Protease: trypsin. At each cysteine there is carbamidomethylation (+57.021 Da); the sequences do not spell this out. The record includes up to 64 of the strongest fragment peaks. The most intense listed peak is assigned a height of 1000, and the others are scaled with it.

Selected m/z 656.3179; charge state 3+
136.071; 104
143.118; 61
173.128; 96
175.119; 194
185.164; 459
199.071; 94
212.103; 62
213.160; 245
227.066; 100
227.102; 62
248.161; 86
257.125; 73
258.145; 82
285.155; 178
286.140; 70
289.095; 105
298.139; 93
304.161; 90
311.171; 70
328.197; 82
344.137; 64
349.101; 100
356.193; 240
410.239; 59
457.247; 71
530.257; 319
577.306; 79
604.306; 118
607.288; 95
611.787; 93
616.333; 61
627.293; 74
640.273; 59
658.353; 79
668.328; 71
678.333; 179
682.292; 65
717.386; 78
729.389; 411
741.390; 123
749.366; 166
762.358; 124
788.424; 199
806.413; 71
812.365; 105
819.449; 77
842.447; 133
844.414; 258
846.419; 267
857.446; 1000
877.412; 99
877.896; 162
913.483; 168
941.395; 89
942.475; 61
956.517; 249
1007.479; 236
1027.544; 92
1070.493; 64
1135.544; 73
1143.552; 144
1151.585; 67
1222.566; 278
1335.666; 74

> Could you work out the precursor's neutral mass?
1965.932 Da [(m/z − 1.00728) × 3].

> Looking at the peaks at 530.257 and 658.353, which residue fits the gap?
A difference of 128.096 is observed; it matches lysine (K), residue mass 128.095.

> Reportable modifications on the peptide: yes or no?
Yes, it carries deamidation on N11.

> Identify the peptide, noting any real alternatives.
IVACGMISQYN(deam)AKPEER
Conf.: confident

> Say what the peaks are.
185.164 is a(2), 729.389 is y(6), 530.257 is y(4), 1222.566 is y(10), 844.414 is y(7), 213.160 is b(2), 356.193 is y(6)-H2O++, 1007.479 is y(8), 175.119 is y(1), 877.896 is y(15)++, 762.358 is y(13)++, 289.095 is internal ACG, 349.101 is internal CGM, 611.787 is y(10)++, 304.161 is y(2), 658.353 is y(5), 1335.666 is y(11), 1135.544 is y(9), 668.328 is y(11)++

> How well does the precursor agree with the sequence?
The calculated m/z equals 656.3169; accordingly, the error equals +1.5 ppm.

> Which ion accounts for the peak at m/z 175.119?
The signal at m/z 175.119 is annotated y(1): the last residue (R), charge 1+.

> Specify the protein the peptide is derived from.
Dehydrogenase FUB6 (SMACR_05844, A0A8S8ZIN7), residues 255 to 271.

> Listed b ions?
b2.